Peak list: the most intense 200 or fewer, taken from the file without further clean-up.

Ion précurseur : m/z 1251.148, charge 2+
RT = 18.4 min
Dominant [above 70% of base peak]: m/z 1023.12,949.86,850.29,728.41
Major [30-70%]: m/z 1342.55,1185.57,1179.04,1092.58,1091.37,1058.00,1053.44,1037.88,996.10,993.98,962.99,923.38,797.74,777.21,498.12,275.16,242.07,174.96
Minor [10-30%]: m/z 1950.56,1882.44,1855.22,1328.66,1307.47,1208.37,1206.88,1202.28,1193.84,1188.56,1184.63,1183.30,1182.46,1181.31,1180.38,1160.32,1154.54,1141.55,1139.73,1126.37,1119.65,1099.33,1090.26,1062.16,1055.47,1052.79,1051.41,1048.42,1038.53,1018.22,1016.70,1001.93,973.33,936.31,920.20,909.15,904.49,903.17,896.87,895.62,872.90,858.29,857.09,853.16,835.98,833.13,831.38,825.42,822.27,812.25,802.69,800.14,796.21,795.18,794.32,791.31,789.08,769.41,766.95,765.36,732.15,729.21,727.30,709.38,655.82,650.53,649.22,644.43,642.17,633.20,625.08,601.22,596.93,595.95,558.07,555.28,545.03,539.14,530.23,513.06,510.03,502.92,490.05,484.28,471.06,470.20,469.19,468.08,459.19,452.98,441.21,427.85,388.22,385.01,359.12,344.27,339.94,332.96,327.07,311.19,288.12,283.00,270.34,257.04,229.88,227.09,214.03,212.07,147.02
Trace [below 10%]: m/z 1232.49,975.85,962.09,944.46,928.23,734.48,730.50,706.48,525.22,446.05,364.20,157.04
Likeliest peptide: LLLAQQQQQSTSSSPATSSSPVQK
Confidence: probable
PTMs: none
Chemical formula: C104H177N31O40
Calculated monoisotopic mass: 2500.2769 Da
Bond coverage: 13 of 23
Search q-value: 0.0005
From protein: Nucleosome-remodeling factor subunit NURF301 (E(bx), Q9W0T1)
Species: Drosophila melanogaster
Neutral mass: 2500.281 Da
Stretches of unproven order: A4-Q5, S10-P15, P21-V22
Explained peaks: y1 147.02, y2 275.16, y4 471.06, y5 558.07, y7 732.15, y8 833.13, y9 904.49, b2 227.09, b3 339.94, b5 539.14, b7 795.18, b8 923.38, b9 1051.41, y2-H2O 257.04, b6-H2O 649.22, b7-H2O 777.21, b7 13C 796.21

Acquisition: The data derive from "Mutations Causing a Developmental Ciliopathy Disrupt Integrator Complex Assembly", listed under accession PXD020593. Species listed for the study: Drosophila melanogaster and Homo sapiens. Sample conditions: strain: S2. Proteolytic enzyme: trypsin. Data were collected on Orbitrap Fusion. Fragment tolerance: 0.5 m/z.